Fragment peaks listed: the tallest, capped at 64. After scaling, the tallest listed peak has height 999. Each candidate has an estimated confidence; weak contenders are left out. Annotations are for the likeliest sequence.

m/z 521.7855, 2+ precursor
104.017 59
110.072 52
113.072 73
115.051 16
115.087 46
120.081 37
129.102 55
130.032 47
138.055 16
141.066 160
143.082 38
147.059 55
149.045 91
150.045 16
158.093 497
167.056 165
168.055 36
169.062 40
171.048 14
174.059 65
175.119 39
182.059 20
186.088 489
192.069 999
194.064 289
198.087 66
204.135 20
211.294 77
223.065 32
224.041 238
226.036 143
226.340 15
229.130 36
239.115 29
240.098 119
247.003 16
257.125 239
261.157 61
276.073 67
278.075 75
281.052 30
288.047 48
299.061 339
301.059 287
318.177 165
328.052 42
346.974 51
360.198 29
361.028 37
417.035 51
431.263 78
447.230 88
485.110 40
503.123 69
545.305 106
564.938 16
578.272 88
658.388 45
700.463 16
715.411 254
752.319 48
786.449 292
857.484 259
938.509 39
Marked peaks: {"y2 +GK": 204.135, "y3 +G": 261.157, "y4 +G": 318.177, "y5 +L": 431.263, "y6 +N": 545.305, "y7 +L": 658.388, "y8 +G": 715.411, "y9 +A": 786.449, "y10 +A": 857.484, "b2 +NA": 186.088, "b3 +A": 257.125, "y1-18": 129.102, "b2-17": 169.062, "b3-18": 239.115, "b3-17": 240.098, "a2": 158.093, "a3": 229.130}
First choice: NAAAGLNLGGGK (0.99)
Formula: C43H75N15O15
Share of listed intensity explained: 39%
Protein match: Leucine dehydrogenase (yqiT, P54531)
Protein positions: 69-80
Order not fixed by the main ion series: N1-A2, G11-K12

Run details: This one is from Bacillus subtilis subsp. subtilis str. 168. Sample details: strain: 168. The digesting enzyme was trypsin. Instrument of acquisition: Q Exactive.